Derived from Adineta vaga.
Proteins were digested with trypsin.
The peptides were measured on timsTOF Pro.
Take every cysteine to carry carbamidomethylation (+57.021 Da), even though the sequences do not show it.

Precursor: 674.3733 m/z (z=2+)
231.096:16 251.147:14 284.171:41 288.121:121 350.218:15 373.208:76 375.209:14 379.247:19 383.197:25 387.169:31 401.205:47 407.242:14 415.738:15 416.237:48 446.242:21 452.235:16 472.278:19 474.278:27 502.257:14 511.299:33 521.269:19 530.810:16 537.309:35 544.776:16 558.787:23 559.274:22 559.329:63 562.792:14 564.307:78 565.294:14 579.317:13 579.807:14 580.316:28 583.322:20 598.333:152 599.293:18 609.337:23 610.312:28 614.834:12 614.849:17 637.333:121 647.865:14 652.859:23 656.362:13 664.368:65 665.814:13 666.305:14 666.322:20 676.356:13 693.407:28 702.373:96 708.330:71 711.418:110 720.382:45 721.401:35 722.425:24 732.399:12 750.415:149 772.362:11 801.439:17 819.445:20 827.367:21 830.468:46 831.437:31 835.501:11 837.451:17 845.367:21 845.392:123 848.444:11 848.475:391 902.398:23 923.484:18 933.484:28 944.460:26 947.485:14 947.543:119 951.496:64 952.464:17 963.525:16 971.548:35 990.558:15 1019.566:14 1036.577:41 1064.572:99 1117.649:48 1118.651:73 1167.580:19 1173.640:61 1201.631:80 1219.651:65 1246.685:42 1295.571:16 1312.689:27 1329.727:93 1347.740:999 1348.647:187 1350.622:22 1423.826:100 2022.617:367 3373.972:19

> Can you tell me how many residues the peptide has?
Number of residues: 12.

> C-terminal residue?
Lysine (K).

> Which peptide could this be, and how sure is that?
TEGLVHISNIHK
Conf.: 99%
Could also be: -

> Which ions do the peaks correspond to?
* 284.17 = y2
* 511.30 = y4
* 598.33 = y5
* 711.42 = y6
* 848.48 = y7
* 947.54 = y8
* 474.28 = y8++
* 530.81 = y9++
* 1117.65 = y10
* 559.33 = y10++
* 1246.69 = y11
* 231.10 = b2
* 288.12 = b3
* 401.21 = b4
* 637.33 = b6
* 750.42 = b7
* 837.45 = b8
* 951.50 = b9
* 1064.57 = b10
* 1201.63 = b11
* 379.25 = y3-H2O
* 580.32 = y5-H2O
* 693.41 = y6-H2O
* 830.47 = y7-H2O
* 831.44 = y7-NH3
* 415.74 = y7-H2O++
* 614.85 = y11-H2O++
* 383.20 = b4-H2O
* 732.40 = b7-H2O
* 819.45 = b8-H2O
* 933.48 = b9-H2O
* 373.21 = a4
* 609.34 = a6
* 722.43 = a7
* 1036.58 = a10
* 1173.64 = a11
* 1347.74 = prec
* 350.22 = LVH internal
* 407.24 = GLVH internal

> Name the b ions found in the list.
b2, b3, b4, b6, b7, b8, b9, b10 and b11.

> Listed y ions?
y2, y4, y5, y6, y7, y8, y9, y10 and y11.